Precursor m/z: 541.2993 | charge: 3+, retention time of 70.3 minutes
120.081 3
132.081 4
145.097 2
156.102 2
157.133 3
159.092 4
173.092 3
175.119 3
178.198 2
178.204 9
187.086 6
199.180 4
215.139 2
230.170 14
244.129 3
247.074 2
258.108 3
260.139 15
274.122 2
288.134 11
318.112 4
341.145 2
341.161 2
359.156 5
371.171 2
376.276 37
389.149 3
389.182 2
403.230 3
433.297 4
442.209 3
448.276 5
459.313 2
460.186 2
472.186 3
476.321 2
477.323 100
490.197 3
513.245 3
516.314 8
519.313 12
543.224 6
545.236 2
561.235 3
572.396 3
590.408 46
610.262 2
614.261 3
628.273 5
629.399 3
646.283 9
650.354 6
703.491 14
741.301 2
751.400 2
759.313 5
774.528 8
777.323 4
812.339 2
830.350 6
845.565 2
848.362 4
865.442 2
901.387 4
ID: TWTAADMAALITK(+229.16) [0.99]
PTMs: a TMT 6/10/11-plex tag on K13 | Elemental formula: C70[13C]4H121N16[15N]O21S | Calculated mass: 1620.8748 Da | Precursor mass error: +0.8 ppm | Cleavages seen: 9 of 12 | Neutral mass: 1620.876 Da | Order not shown by the fragments: T1-W2, A4-D6
Ions assigned: TA-CO internal at 145.097, imm(W) at 159.092, TA internal at 173.092, IT internal at 215.139, tag ion at 230.170, TAA internal at 244.129, DM internal at 247.074, AAD internal at 258.108, a2 at 260.139, MAA internal at 274.122, b2 at 288.134, ADM internal at 318.112, TAAD internal at 359.156, b3-H2O at 371.171, y1 at 376.276, AADM internal at 389.149, b3 at 389.182, b4-H2O at 442.209, y2-H2O at 459.313, y2 at 477.323, b5-H2O at 513.245, y3-H2O at 572.396, y3 at 590.408, b6-H2O at 628.273, b6 at 646.283, y4 at 703.491, b7-H2O at 759.313, y5 at 774.528, b7 at 777.323, b8-H2O at 830.350, y6 at 845.565, b8 at 848.362, b9-H2O at 901.387

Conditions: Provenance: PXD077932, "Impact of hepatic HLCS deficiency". Taxon: Mus musculus. Experimental condition: run type: fraction series; material: liver; genotype: Hlcs floxed; time: 24 h fasted; tmt mix: eGFP-injected control and iCre-injected Hlcs liver knockout; fraction: 8. Proteolytic enzyme: trypsin. The instrument in this experiment was Orbitrap Fusion Lumos; ions were fragmented by HCD.